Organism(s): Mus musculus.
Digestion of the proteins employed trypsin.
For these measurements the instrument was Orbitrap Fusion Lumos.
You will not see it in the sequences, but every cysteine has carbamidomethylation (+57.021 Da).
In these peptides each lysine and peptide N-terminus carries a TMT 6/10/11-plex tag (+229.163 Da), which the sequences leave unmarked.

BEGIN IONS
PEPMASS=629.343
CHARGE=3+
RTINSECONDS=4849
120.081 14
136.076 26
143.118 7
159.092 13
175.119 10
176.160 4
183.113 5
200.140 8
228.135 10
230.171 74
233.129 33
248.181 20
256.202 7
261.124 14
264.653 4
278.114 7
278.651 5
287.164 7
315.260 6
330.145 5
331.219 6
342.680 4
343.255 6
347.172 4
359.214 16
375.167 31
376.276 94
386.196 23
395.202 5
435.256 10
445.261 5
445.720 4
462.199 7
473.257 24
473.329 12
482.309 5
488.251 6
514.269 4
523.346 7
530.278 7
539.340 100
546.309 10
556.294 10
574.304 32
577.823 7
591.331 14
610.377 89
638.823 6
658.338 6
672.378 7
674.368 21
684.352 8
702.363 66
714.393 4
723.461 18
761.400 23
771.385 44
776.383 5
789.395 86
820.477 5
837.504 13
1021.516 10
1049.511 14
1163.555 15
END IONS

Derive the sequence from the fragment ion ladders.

The precursor at m/z 629.343 with charge 3+ has a neutral mass of 1885.007 Da.

y ions read from the C-terminal end; the starting point is water plus a proton (19.018):
y1 376.276: +357.258 = K(+229.16)
y2 539.340: +163.064 = Y
y3 610.377: +71.037 = A
y4 723.461: +113.084 = L/I
y5 837.504: +114.043 = N
Delta mass, final y ion to intact peptide (MH+): 1048.51 = an unread stretch

Start at 1.007 (a proton) and follow the b series from the N-terminus:
b1 359.214: +358.207 = E with the terminal +229.16
b2 473.257: +114.043 = N
b3 574.304: +101.047 = T
b4 702.363: +128.059 = Q
b5 789.395: +87.032 = S
b7 1049.511: +260.116 = a gap that fits L/I + M(+15.99), or P + Y (order open)
b8 1163.555: +114.044 = N

These singly charged ions give only part of the sequence: ENTQS[260.116 Da]NLAYK. Any L could be I.

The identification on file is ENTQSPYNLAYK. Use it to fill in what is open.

Gap 260.116 -> PY (260.116)
Peptide mass: 1884.999 Da (calculated).

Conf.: 0.99
Fragment ions:
ion	m/z
imm(Y)	136.076
internal NL-CO	200.140
internal NL	228.135
whole tag	230.171
internal PY-CO	233.129
internal PY	261.124
internal YN	278.114
a1	331.219
b1	359.214
internal PYN	375.167
y1	376.276
a2	445.261
internal SPYN	462.199
b2	473.257
internal PYNL	488.251
y2	539.340
a3	546.309
b3-H2O	556.294
b3	574.304
y3	610.377
a4	674.368
b4-H2O	684.352
b4	702.363
y4	723.461
a5	761.400
b5-H2O	771.385
b5	789.395
y5-NH3	820.477
y5	837.504
a7	1021.516
b7	1049.511
b8	1163.555